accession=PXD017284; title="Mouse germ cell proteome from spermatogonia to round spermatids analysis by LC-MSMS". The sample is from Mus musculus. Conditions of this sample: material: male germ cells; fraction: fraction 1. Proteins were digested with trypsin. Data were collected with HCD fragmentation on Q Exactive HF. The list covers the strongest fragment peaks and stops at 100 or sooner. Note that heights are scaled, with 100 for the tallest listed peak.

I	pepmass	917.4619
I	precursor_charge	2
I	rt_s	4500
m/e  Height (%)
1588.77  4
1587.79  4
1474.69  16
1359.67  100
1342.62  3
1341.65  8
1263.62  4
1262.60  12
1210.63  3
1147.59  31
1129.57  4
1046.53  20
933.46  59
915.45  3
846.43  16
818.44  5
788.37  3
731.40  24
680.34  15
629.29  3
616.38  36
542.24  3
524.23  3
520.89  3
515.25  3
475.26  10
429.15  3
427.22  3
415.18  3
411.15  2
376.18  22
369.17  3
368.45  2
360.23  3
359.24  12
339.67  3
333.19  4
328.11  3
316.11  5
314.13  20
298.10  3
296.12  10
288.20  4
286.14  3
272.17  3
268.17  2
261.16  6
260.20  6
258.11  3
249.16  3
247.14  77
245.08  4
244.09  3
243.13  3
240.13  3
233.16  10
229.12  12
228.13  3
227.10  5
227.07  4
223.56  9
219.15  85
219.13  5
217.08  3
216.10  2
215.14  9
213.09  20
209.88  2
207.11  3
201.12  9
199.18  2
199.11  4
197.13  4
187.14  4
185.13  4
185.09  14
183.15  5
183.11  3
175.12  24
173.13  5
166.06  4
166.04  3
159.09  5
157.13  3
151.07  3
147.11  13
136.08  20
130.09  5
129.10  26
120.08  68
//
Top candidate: VFLDPN[+0.9840]TLSDDGTVALR (secure, 99%)
Mass error: -3.5 ppm
Backbone bonds with an ion: 12 of 16
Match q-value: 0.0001
Ions assigned:
120.08  F immonium
157.13  internal-AL-CO
173.13  internal-LS-CO
175.12  y1
183.11  internal-LS-H2O
185.09  internal-DP-CO
185.13  internal-AL
187.14  internal-TL-CO
197.13  internal-TL-H2O
201.12  internal-LS
213.09  internal-DP
215.14  internal-TL
217.08  internal-N[+0.9840]T
219.15  a2
229.12  internal-LD
233.16  internal-FL-CO
247.14  b2
261.16  internal-FL
288.20  y2
296.12  internal-PN[+0.9840]T-H2O
314.13  internal-PN[+0.9840]T
328.11  internal-DPN[+0.9840]
359.24  y3
360.23  b3
376.18  internal-FLD
427.22  internal-PN[+0.9840]TL
475.26  b4
616.38  y6
680.34  y13 2+
731.40  y7
846.43  y8
915.45  y9-H2O
933.46  y9
1046.53  y10
1129.57  y11-H2O
1147.59  y11
1341.65  y13-H2O
1359.67  y13
1474.69  y14